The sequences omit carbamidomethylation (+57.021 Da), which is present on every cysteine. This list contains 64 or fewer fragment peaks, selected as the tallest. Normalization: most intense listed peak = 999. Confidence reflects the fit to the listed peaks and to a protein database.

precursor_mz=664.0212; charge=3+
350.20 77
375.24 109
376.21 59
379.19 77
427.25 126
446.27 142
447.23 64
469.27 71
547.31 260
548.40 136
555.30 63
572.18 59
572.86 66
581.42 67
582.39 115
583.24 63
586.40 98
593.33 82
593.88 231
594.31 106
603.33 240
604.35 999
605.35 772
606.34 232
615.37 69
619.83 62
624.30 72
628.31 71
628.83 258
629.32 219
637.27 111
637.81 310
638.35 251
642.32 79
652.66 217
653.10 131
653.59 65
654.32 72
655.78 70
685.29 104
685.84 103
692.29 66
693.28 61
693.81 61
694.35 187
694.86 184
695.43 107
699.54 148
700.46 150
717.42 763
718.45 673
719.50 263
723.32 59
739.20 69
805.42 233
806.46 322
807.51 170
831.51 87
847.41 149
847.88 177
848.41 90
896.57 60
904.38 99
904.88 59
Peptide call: YSKPSELPNGSIIGTASLR [90%]
Modified residues: none
Chemical formula: C87H144N24O29
Mass error: -5.7 ppm
Explained intensity: 33%
Cleavages seen: 8 of 18
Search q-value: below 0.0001
Taxon: Prymnesium parvum
Observed mass: 1989.042 Da
Order not fixed by the main ion series: Y1-K3, P4-E6, P8-I12, S17-R19
Fragment annotation: 604.35 = y_6 | 717.42 = y_7 | 806.46 = y_16++ | 637.81 = b_12++ | 547.31 = y_5 | 805.42 = b_7 | 694.35 = b_13++ | 446.27 = y_4 | 375.24 = y_3 | 593.33 = y_12++ | 379.19 = b_3 | 692.29 = b_6

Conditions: Sample organism: Prymnesium parvum. The sample: strain: 12B1; material: lyophilized cell pellet; extract: tryptic peptides (urea/SDS lysate). Digestion was done with trypsin. Tandem mass spectra were obtained on Orbitrap Fusion by means of CID fragmentation. Fragments were measured at unit resolution, so match them within 0.5 m/z.